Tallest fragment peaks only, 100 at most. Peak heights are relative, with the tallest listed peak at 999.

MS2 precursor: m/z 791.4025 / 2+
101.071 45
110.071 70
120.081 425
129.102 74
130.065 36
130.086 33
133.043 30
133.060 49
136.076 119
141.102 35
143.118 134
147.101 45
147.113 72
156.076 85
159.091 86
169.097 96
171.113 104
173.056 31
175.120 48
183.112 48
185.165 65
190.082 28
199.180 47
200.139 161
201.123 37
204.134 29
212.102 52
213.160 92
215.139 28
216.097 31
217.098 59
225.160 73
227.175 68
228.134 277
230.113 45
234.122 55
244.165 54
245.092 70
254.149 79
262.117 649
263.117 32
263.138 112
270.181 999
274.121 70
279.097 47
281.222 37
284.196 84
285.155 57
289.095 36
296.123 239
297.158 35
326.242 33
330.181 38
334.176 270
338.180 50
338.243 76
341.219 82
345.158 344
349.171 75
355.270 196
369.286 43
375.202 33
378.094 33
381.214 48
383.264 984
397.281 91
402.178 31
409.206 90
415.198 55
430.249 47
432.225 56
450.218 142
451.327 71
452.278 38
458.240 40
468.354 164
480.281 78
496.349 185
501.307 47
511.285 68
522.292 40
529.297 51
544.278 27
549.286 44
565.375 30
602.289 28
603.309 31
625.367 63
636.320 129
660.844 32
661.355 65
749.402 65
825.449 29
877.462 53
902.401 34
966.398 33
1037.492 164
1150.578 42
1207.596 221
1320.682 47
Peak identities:
ion	m/z
y1 +K	147.113
y3 +SD	349.171
y4 +T	450.218
y5 +V	549.286
y6 +S	636.320
y7 +L	749.402
y8 +Q	877.462
y9 +C(cam)	1037.492
y10 +L	1150.578
y11 +G	1207.596
y12++ +I	660.844
b2 +FN	262.117
b3 +I	375.202
b4 +G	432.225
y1-H2O	129.102
y1-NH3	130.086
b2-NH3	245.092
b4-NH3	415.198
a2	234.122
int. IGL	284.196
int. NIG	285.155
int. LC(cam)Q	402.178
Imm-Q	101.071
Imm-F	120.081
Imm-C(cam)	133.043
Candidate sequences: {"FNIGLC(cam)QLSVTSDK": "99%"}
Elemental formula: C68H112N18O23S | Calculated monoisotopic mass: 1580.7868 Da | Precursor mass error: +2.3 ppm | Bonds covered: 11 of 13 | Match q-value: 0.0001 | Observed mass: 1580.790 Da | Order not shown by the fragments: F1-N2, S12-D13

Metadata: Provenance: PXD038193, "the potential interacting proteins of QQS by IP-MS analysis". The sample was prepared from Arabidopsis thaliana. Sample conditions: material: anthers; time: flower stage 12-15; genotype: wild type; extract: anti-FLAG immunoprecipitation. The digesting enzyme was trypsin. Instrument and fragmentation method: LTQ, HCD.